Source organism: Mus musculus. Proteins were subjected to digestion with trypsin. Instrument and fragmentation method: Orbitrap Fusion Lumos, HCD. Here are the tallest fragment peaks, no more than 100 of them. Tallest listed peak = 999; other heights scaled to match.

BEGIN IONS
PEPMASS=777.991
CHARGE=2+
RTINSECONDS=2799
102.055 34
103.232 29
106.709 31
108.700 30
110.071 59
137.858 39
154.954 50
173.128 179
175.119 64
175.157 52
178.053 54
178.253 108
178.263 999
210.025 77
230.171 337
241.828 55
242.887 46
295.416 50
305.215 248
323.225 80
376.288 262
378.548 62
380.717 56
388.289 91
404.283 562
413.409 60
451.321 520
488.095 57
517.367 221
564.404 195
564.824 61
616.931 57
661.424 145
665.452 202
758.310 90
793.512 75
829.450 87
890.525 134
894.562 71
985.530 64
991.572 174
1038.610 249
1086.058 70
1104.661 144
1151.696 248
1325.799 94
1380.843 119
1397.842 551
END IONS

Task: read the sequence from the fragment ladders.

Precursor: m/z 777.991; charge: 2+; neutral mass: 1553.967 Da.

Series: y; read from: C-terminus; start: water plus a proton (19.018):
y1 451.321: +432.303 = K(+304.21)
y2 564.404: +113.083 = L/I
y3 665.452: +101.048 = T
y4 793.512: +128.060 = Q
y5 894.562: +101.050 = T
y7 1038.610: +144.048 = a gap (could be G + S, in either order)
y8 1151.696: +113.086 = L/I
Difference between MH+ and the last y ion: 403.28 = V with the terminal +304.21

The b-ion series, read from the N-terminus, with a start of 1.007 (one proton):
b1 404.283: +403.276 = V with the terminal +304.21
b2 517.367: +113.084 = L/I
b4 661.424: +144.057 = a gap (could be G + S, in either order)
b6 890.525: +229.101 = a gap (could be Q + T, in either order)
b7 991.572: +101.047 = T
b8 1104.661: +113.089 = L/I
MH+ less water exceeds the last b ion by 432.30, corresponding to K(+304.21)

Putting the steps together: (+304.21)-VL<gap 144.057>TQTLK(+304.21). This is not a full sequence. Each L may be isoleucine.

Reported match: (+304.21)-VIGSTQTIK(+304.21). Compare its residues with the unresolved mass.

GS accounts for the 144.057 gap (calc. 144.053).
Peptide mass: 1553.964 Da (calculated).

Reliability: 99%
Peak annotations: b1 at 404.283 | y1 at 451.321 | a1 at 376.288 | y7 at 1038.610 | y8 at 1151.696 | intact tag at 305.215 | b2 at 517.367 | y3 at 665.452 | y2 at 564.404 | b7 at 991.572 | b4 at 661.424 | b8 at 1104.661 | b6 at 890.525 | y4 at 793.512 | y5 at 894.562